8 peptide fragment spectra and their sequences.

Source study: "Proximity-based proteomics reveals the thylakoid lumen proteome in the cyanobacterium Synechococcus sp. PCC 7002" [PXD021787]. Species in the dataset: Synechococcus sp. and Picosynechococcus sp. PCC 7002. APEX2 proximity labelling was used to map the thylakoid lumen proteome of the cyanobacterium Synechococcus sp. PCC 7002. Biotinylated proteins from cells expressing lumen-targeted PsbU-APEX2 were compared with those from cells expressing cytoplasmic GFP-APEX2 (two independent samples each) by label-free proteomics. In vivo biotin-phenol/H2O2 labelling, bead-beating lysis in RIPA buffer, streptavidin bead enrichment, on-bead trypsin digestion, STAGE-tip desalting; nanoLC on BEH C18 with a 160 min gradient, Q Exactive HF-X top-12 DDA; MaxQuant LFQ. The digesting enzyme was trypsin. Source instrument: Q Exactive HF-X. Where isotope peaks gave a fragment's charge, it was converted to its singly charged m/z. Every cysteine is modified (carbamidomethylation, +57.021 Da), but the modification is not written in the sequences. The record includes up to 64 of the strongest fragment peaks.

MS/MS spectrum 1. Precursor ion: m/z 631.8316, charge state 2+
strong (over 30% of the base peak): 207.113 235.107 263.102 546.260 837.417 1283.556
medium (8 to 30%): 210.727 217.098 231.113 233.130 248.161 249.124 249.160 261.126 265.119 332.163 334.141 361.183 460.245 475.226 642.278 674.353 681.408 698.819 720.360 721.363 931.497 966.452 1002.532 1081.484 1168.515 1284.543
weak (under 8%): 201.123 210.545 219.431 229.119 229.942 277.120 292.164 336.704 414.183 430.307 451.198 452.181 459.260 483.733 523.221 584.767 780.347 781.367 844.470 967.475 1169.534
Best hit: M(ox)LASYPPQALR (good, 90%)
Monoisotopic mass: 1261.6489 Da; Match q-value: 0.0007
Peak assignments: a(2) = 233.130 | b(2) = 261.126 | b(3) = 332.163 | y(6) = 681.408 | y(7) = 844.470 | y(8) = 931.497 | y(9) = 1002.532

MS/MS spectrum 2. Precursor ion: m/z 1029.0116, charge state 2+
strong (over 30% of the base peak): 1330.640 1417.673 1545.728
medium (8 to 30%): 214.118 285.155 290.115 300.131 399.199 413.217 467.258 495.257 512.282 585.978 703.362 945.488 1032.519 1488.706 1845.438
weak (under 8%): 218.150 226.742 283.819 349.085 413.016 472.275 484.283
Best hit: VNANIGASPNSSEINEELAK (firm, 99%)
Monoisotopic mass: 2056.0073 Da; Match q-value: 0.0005
Peak assignments: b(2) = 214.118 | y(2) = 218.150 | b(3) = 285.155 | internal NAN = 300.131 | b(4) = 399.199 | internal NANI = 413.217 | a(5) = 484.283 | b(5)-NH3 = 495.257 | b(5) = 512.282 | y(6) = 703.362 | y(8) = 945.488 | y(9) = 1032.519 | y(12) = 1330.640 | y(13) = 1417.673 | y(14) = 1488.706 | y(15) = 1545.728

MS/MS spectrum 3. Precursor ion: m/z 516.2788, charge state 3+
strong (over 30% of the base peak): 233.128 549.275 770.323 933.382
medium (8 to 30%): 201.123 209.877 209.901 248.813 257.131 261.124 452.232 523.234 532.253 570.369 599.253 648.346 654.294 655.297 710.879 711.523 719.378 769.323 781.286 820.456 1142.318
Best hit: VSAADISLAAVPYRN (good, 90%)
Monoisotopic mass: 1545.8151 Da; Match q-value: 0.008
Peak assignments: y(3) = 452.232 | y(4)-NH3 = 532.253 | y(4) = 549.275 | y(5) = 648.346 | y(6) = 719.378

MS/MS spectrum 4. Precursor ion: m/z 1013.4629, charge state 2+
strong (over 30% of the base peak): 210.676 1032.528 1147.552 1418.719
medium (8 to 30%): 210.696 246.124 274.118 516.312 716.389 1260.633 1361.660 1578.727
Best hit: SWSSCGTIDSTQEAEVLR (good, 90%)
Monoisotopic mass: 2024.9109 Da; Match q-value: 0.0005
Peak assignments: a(2) = 246.124 | b(2) = 274.118 | y(4) = 516.312 | y(6) = 716.389 | y(9) = 1032.528 | y(10) = 1147.552 | y(11) = 1260.633 | y(13) = 1418.719 | y(14) = 1578.727

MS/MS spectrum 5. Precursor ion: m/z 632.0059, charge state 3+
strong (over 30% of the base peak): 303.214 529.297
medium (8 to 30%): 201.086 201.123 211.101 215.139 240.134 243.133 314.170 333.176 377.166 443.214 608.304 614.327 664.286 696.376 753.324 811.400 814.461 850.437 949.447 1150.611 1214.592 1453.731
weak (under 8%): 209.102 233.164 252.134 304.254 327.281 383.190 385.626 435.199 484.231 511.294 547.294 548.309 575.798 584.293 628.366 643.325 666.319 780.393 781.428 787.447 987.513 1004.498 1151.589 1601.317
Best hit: HRDTGADITLSVVPVGEK (good, 90%)
Monoisotopic mass: 1892.9956 Da; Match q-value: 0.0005
Peak assignments: y(3) = 333.176 | b(7)²⁺ = 377.166 | internal PVGE = 383.190 | b(9)²⁺ = 484.231 | y(5) = 529.297 | b(11)²⁺ = 584.293 | y(6) = 628.366 | b(7) = 753.324 | b(15)²⁺ = 781.428 | y(8) = 814.461 | b(9)-H2O = 949.447

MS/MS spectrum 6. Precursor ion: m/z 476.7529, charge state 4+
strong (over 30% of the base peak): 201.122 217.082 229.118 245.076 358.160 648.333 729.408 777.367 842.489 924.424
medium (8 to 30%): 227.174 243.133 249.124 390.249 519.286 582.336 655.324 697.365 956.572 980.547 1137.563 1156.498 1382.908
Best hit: LIGHEFIAVFEEESKR (good, 90%)
Monoisotopic mass: 1902.9840 Da; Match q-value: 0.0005
Peak assignments: b(2) = 227.174 | y(3) = 390.249 | y(4) = 519.286 | y(5) = 648.333 | b(6) = 697.365 | y(6) = 777.367 | y(7) = 924.424 | b(9) = 980.547

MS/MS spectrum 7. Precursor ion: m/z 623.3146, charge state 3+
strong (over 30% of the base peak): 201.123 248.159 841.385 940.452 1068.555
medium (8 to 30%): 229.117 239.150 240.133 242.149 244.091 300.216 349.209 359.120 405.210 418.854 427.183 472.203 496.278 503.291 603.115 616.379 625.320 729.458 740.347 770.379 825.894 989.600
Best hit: SLQDDIQKVTDEFTTK (firm, 99%)
Monoisotopic mass: 1866.9211 Da; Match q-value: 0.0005
Peak assignments: b(2) = 201.123 | internal DI = 229.117 | y(4)-NH3²⁺ = 240.133 | internal LQ = 242.149 | internal QD = 244.091 | y(2) = 248.159 | y(3) = 349.209 | internal QDD = 359.120 | b(4)-NH3 = 427.183 | internal LQDD = 472.203 | y(4) = 496.278 | y(5) = 625.320 | y(6) = 740.347 | y(13)²⁺ = 770.379 | y(14)-NH3²⁺ = 825.894 | y(7) = 841.385 | y(8) = 940.452 | y(9) = 1068.555

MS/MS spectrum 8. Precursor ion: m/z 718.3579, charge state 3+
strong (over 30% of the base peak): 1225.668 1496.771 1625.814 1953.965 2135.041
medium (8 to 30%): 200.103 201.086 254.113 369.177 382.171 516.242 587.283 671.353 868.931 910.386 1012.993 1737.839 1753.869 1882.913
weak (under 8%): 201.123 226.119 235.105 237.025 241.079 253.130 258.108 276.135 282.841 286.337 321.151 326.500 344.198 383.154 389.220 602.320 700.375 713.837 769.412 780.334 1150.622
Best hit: QAAEQEGVDIREYNVIYR (good, 90%)
Monoisotopic mass: 2152.0549 Da; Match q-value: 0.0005
Peak assignments: b(2) = 200.103 | internal AE = 201.086 | b(3)-H2O = 253.130 | b(3)-NH3 = 254.113 | internal EQ = 258.108 | y(2)-NH3 = 321.151 | b(4)-H2O = 382.171 | b(4)-NH3 = 383.154 | y(14)-NH3²⁺ = 868.931 | b(9)-H2O = 910.386 | y(17)²⁺ = 1012.993 | y(9) = 1225.668 | y(12) = 1496.771 | y(13) = 1625.814 | y(14) = 1753.869 | y(15) = 1882.913 | y(16) = 1953.965